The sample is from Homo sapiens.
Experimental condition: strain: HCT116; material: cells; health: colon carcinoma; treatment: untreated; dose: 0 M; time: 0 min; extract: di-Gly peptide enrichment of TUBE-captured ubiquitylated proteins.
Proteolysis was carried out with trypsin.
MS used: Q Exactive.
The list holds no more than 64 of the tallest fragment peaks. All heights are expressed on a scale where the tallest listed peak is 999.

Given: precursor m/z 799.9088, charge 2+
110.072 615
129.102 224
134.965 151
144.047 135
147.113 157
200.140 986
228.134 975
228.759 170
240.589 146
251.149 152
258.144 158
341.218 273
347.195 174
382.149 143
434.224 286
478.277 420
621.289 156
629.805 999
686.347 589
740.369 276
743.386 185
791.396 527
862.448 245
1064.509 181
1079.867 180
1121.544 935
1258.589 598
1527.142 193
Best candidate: NIIHGSDSVK[+114.0429]SAEK, firm
PTMs: a diglycine remnant of ubiquitin on K10
Calculated mass: 1597.8060 Da
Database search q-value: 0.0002
Neutral mass: 1597.803 Da
Stretches of unproven order: N1-I2, S6-K10, A12-E13
Assigned peaks: 147.113 is y1, 347.195 is y3, 434.224 is y4, 1064.509 is y9, 1121.544 is y10, 1258.589 is y11, 629.805 is y11^2, 686.347 is y12^2, 228.134 is b2, 341.218 is b3, 478.277 is b4, 129.102 is y1-18, 258.144 is y2-18, 621.289 is y11-17^2, 200.140 is a2, 791.396 is p-17^2, 251.149 is int IH, 110.072 is imm H